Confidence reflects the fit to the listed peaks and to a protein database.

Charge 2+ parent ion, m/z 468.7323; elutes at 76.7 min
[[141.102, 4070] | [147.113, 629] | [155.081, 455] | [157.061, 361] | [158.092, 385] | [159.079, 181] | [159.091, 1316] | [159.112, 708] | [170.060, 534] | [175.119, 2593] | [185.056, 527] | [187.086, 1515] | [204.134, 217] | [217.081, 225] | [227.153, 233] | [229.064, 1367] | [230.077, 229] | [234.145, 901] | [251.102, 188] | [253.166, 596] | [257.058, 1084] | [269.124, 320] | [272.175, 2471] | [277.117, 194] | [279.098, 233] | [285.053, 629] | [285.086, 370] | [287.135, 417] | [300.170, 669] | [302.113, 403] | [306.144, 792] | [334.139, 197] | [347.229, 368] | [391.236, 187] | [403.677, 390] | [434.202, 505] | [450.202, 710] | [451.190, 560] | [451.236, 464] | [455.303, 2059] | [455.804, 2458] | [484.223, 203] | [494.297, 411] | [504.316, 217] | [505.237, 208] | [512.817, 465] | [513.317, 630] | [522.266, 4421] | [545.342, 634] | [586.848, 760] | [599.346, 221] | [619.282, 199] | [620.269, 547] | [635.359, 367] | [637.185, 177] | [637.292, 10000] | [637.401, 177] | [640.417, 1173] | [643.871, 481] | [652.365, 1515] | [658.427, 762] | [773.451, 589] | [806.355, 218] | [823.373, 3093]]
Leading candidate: LWDAFER
P(correct): 99%
Other contenders: n/a
Elemental formula: C44H61N11O12 | Precursor mass error: -0.1 ppm | Explained intensity: 47% | Bonds covered: 4 of 6 | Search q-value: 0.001 | Observed mass: 935.450 Da
Fragment assignments: y1 175.119, y4 522.266, y5 637.292, y6 823.373, b2 300.170, y1-NH3 158.092, y2-NH3 287.135, y3-NH3 434.202, y4-NH3 505.237, y5-H2O 619.282, y5-NH3 620.269, y6-NH3^2 403.677, a2 272.175, internal FE 277.117, internal WD 302.113, internal DAF 334.139, imm(W) 159.091

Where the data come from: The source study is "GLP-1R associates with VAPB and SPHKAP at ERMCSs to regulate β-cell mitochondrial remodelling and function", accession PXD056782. Source species: Rattus norvegicus. Recorded for this sample: material: beta cell line (insulinoma cells); extract: anti-FLAG co-immunoprecipitate, on-bead tryptic digest. Peptides were generated by digestion with trypsin. Peptides were fragmented with HCD and the spectra were recorded on Q Exactive.